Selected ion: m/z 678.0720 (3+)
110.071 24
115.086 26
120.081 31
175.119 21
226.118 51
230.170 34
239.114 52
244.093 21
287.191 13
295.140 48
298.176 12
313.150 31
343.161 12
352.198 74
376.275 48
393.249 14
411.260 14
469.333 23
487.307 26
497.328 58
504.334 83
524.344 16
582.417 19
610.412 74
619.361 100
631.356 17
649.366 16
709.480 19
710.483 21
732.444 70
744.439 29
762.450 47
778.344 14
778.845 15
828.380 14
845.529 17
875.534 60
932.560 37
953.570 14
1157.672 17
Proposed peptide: THLPLSLLPQSLLDQK[+229.1629] (confident, 99%)
Chemical formula: C90[13C]4H159N22[15N]O26 | Precursor error: +0.5 ppm | Explained intensity: 71% | Backbone bonds with an ion: 11 of 15 | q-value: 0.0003 | Residues the ladder does not order: T1-H2, P4-S6, P9-Q10
Marked peaks: immonium H at 110.071 | internal-PQ at 226.118 | intact tag at 230.170 | b2 at 239.114 | internal-DQ at 244.093 | internal-PQS-H2O at 295.140 | internal-PLS at 298.176 | internal-PQS at 313.150 | b3 at 352.198 | y1 at 376.275 | internal-LPLS at 411.260 | y2-NH3 at 487.307 | y2 at 504.334 | internal-PLSLL at 524.344 | y3 at 619.361 | b6-H2O at 631.356 | b6 at 649.366 | y4 at 732.444 | b7-H2O at 744.439 | b7 at 762.450 | y5 at 845.529 | b8 at 875.534 | y6 at 932.560 | y8 at 1157.672

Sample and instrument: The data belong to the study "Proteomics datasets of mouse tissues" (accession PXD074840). In terms of species, the sample is from Mus musculus. Experimental condition: strain: C57BL/6N; sex: male and female mixed in TMT set. Digestion of the proteins employed trypsin. Fragmentation was carried out by HCD, with Orbitrap Exploris 240 as the instrument.